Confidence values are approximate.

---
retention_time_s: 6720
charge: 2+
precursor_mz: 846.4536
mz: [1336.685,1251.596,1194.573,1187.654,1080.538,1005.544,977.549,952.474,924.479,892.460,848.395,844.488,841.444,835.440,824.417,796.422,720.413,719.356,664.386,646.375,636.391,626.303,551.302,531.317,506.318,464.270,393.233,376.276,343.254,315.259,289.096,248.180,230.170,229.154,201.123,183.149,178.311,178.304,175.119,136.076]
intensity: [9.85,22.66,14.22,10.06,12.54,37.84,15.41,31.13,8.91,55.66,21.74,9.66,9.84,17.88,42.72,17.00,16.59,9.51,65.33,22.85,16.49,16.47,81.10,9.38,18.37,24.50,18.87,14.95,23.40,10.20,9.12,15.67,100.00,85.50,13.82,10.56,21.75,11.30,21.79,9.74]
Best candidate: [TMT6plex]-YASIC[Carbamidomethyl]QQNGIVPI - toss-up, 50%; else [TMT6plex]-YASIC[Carbamidomethyl]QQNGLVPI - toss-up, 50%
Peak annotations (top candidate):
whole tag: 230.170
y2: 229.154
b3: 551.302
b4: 664.386
b5: 824.417
b6: 952.474
b2: 464.270
b4-H2O: 646.375
b9: 1251.596
b1: 393.233
a5: 796.422
a4: 636.391
b8: 1194.573
int. SI: 201.123
b7: 1080.538
imm(Y): 136.076
int. C[Carbamidomethyl]Q: 289.096
a6: 924.479

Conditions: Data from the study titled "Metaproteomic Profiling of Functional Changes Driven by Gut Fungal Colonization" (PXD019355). Sample origin: Mus musculus. Conditions of this sample: material: jejunal tissue. Proteolysis: trypsin. Spectra were acquired by HCD fragmentation; the instrument was Orbitrap Fusion Lumos.